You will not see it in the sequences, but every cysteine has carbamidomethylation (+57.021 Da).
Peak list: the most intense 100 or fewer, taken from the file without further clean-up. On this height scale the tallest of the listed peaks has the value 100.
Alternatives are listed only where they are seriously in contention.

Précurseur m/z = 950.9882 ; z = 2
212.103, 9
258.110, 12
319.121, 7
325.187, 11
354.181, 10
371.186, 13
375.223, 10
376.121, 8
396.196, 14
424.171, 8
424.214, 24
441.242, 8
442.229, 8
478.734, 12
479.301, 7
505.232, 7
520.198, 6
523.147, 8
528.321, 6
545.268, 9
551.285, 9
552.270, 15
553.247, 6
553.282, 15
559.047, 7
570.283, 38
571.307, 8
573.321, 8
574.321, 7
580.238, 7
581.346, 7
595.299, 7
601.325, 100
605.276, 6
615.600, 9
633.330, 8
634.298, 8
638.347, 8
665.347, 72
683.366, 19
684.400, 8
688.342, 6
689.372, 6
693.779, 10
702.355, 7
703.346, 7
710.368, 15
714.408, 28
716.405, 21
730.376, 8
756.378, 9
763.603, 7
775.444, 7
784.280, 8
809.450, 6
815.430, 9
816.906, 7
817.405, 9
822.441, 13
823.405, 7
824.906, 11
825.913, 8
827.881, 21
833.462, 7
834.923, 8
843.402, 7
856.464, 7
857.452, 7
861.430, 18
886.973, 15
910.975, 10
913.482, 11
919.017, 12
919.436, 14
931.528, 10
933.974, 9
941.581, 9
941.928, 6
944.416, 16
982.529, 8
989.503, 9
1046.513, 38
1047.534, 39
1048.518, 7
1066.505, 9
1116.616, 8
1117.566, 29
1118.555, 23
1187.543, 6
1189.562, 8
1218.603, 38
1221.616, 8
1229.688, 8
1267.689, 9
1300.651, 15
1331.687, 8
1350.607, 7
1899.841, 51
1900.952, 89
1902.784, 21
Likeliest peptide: EQLAQLTAGQM[+15.9949]LPESLR
Match confidence: 0.99
Modified residues: oxidation on M11
Formula: C80H137N23O28S
Monoisotopic mass: 1899.9724 Da
Precursor mass error: -5.6 ppm
Matched intensity: 45%
Protein: Kinesin-like protein KIF15 (KIF15, A0AAA9T2V7)
Position in protein: 423-439
Taxon: Bos taurus
Measured neutral mass: 1899.962 Da
Order not fixed by the main ion series: E1-Q2, P13-R17
Fragment matches:
mz,ion
258.110,b2
371.186,b3
424.214,b4-H2O
441.242,int(QLAQ)
442.229,b4
552.270,b5-H2O
553.247,b5-NH3
570.283,b5
601.325,y5
665.347,b6-H2O
683.366,b6
714.408,y6
730.376,y13²⁺
822.441,y15²⁺
861.430,y7
982.529,y9-CH4SO
989.503,y8
1046.513,y9
1117.566,y10
1187.543,b11
1218.603,y11
1267.689,y12-CH4SO
1300.651,b12
1331.687,y12
1900.952,parent

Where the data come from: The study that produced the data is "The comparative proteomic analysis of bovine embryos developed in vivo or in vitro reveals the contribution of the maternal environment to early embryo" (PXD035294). Sample origin: Bos taurus. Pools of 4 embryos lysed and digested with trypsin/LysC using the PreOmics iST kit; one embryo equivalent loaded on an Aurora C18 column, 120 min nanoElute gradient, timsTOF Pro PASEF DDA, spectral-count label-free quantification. The peptides come from proteins digested with trypsin. Acquired on timsTOF.